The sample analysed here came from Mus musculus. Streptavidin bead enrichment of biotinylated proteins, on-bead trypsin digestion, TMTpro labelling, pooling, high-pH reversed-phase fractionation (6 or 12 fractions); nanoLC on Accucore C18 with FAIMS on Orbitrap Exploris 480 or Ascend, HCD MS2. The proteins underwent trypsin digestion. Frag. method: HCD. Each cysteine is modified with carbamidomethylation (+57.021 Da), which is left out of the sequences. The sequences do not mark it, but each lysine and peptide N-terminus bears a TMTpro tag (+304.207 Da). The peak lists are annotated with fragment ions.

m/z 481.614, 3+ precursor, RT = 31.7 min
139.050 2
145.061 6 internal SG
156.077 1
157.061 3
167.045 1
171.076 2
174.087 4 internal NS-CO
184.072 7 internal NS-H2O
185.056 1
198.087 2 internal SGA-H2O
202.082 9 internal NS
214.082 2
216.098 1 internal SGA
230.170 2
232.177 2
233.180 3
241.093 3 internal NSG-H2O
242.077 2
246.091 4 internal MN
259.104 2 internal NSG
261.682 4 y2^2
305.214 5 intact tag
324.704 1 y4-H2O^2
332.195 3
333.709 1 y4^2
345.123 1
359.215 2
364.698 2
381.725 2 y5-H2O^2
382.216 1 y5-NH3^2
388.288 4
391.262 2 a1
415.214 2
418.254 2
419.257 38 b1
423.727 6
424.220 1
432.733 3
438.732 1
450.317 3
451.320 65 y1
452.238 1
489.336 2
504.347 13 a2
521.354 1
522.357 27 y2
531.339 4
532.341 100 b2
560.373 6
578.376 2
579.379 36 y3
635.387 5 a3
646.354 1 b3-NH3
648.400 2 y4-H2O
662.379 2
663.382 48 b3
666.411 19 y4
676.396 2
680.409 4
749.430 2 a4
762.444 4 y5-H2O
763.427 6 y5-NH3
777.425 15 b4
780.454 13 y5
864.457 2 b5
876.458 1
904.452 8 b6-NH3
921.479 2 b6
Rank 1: NLMNSGAK
Posterior probability: 0.99
Elemental formula: C49[13C]14H109N13[15N]4O18S | Monoisotopic mass: 1441.8208 Da | Share of listed intensity explained: 86% | Cleavages seen: 7 of 7 | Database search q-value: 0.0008 | Source protein: Unconventional myosin-Va (Myo5a, Q99104) | Position in protein: 1732-1739 | Observed mass: 1441.820 Da | Order taken from the database: none